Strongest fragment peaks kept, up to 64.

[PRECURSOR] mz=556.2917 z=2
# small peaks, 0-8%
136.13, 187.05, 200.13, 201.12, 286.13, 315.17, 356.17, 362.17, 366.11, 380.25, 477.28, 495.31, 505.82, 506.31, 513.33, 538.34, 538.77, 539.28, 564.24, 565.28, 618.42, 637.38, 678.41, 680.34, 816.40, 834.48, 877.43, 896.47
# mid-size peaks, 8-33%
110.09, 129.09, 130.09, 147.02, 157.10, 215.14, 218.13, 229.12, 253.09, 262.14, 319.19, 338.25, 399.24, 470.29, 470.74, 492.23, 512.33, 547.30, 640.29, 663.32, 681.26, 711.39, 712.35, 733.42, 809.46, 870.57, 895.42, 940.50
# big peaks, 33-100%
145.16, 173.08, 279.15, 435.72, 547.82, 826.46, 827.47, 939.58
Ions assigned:
147.02 y1 +K
262.14 y2 +D
399.24 y3 +H
512.33 y4 +L
640.29 y5 +Q
711.39 y6 +A
356.17 y6++
826.46 y7 +D
939.58 y8 +I
470.29 y8++
505.82 y9++ +A
173.08 b2 +TA
286.13 b3 +I
129.09 y1-H2O
495.31 y4-NH3
809.46 y7-NH3
145.16 a2
547.30 precursor-H2O++
110.09 immonium H
513.33 y4 13C
827.47 y7 13C
940.50 y8 13C
Candidate: TAIDAQLHDK
Confidence in the match: firm
Modified residues: none
Precursor error: +1.7 ppm
Backbone bonds with an ion: 9 of 9
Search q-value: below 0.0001
Taxon: Nitrosopumilus maritimus
Neutral mass: 1110.569 Da
Order not shown by the fragments: none

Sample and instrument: Organism: Nitrosopumilus maritimus SCM1. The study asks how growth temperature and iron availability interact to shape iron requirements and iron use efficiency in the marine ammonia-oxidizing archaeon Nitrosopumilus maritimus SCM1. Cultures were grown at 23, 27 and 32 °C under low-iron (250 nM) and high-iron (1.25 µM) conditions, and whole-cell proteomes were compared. Protease used: trypsin. Measurements were performed with Orbitrap Fusion as the instrument. The fragment scans are low resolution (about ±0.5 m/z).